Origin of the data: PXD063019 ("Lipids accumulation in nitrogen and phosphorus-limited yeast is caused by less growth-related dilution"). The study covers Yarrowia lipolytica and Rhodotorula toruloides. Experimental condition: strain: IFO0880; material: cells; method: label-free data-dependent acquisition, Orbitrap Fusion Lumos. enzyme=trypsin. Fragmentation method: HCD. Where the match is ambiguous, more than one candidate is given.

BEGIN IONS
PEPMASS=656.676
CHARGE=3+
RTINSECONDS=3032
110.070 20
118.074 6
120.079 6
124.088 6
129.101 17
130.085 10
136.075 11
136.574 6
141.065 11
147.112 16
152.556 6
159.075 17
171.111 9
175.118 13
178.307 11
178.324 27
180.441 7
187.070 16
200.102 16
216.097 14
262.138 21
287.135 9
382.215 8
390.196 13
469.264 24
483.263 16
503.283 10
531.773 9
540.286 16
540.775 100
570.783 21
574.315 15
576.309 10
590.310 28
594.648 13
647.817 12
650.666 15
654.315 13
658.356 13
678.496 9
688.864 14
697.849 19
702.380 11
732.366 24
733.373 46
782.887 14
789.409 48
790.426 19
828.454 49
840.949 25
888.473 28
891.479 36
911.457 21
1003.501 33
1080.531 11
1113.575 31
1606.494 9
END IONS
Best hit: GETTLRVAHDVSQALQDK
Probability correct: 99%
Lower-ranked matches: none in contention
Modified residues: none
Chemical formula: C82H138N26O30
Calculated mass: 1967.0072 Da
Bond coverage: 14 of 17
Order not shown by the fragments: G1-E2, L5-R6, V7-A8
Labelled peaks: 110.070 (imm. H); 129.101 (y1-H2O); 130.085 (y1-NH3); 147.112 (y1); 159.075 (a2); 171.111 (internal VA); 187.070 (b2); 200.102 (internal QA); 216.097 (internal SQ); 262.138 (y2); 287.135 (internal SQA); 390.196 (y3); 483.263 (b9++); 503.283 (y4); 531.773 (b10-H2O++); 540.775 (b10++); 570.783 (y10++); 574.315 (y5); 590.310 (b11++); 594.648 (y16+++); 650.666 (precursor-H2O+++); 658.356 (b6); 697.849 (b13++); 702.380 (y6); 733.373 (b14++); 789.409 (y7); 790.426 (y14++); 828.454 (b8); 840.949 (y15++); 888.473 (y8); 891.479 (y16++); 911.457 (b17++); 1003.501 (y9); 1080.531 (b10)